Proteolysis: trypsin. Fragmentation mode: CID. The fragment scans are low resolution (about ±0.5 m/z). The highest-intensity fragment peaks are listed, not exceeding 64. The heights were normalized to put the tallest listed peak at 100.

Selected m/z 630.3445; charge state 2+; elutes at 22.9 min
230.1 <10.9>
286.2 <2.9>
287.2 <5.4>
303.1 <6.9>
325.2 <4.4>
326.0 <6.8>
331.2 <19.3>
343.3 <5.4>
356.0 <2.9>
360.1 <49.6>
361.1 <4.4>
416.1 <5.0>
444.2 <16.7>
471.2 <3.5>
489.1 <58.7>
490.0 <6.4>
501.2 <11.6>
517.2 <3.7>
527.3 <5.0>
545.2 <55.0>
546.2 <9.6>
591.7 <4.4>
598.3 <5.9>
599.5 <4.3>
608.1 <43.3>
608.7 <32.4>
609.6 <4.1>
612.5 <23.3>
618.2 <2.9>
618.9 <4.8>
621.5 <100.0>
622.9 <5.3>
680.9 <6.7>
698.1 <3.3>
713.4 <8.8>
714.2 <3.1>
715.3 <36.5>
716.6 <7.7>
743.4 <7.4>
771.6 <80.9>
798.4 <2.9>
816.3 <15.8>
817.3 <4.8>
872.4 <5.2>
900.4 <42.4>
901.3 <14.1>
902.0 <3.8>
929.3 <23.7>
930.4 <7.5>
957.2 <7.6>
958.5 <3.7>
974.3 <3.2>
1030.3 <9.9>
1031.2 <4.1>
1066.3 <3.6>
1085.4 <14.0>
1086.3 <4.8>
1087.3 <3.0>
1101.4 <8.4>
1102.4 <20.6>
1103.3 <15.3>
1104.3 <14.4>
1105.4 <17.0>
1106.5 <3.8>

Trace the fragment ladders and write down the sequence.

Converting the precursor at m/z 630.3445 (2+) to neutral mass gives 1258.674 Da.

Starting from water plus a proton (19.018), the y series reads from the C-terminus:
y(n) 360.1: +341.1 = a gap (residues unknown)
y(n) 489.1: +129.0 = E
y(n) 618.2: +129.1 = E
y(n) 715.3: +97.1 = P
y(n) 816.3: +101.0 = T
y(n) 929.3: +113.0 = L/I
From the last y ion up to MH+: 330.4 = T with the terminal +229.16

Take a proton (1.007) as the start and read the b series from the N-terminus:
b1 331.2: +330.2 = T with the terminal +229.16
b2 444.2: +113.0 = L/I
b3 545.2: +101.0 = T
b(n) 900.4: +355.2 = a gap (residues unknown)
b(n) 957.2: +56.8 = G
b(n) 1085.4: +128.2 = Q
Step from the final b ion to the whole peptide (MH+ - H2O): 156.3 = R

For the matched peptide, [TMT6plex]-TLTPEEGQR, the calculated mass is 1258.672 Da. The masses do not tell L from I, so that choice is not read from the ladders.

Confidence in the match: 99%
Ion assignments:
mz,ion
286.2,y2-NH3
331.2,b1
360.1,y3
361.1,y3 M+1
416.1,a2
444.2,b2
471.2,y4-H2O
489.1,y4
490.0,y4 M+1
517.2,a3
527.3,b3-H2O
545.2,b3
546.2,b3 M+1
618.2,y5
621.5,parent-H2O++
715.3,y6
798.4,y7-H2O
816.3,y7
817.3,y7 M+1
872.4,a6
900.4,b6
901.3,b6 M+1
929.3,y8
930.4,y8 M+1
957.2,b7
1085.4,b8
1086.3,b8 M+1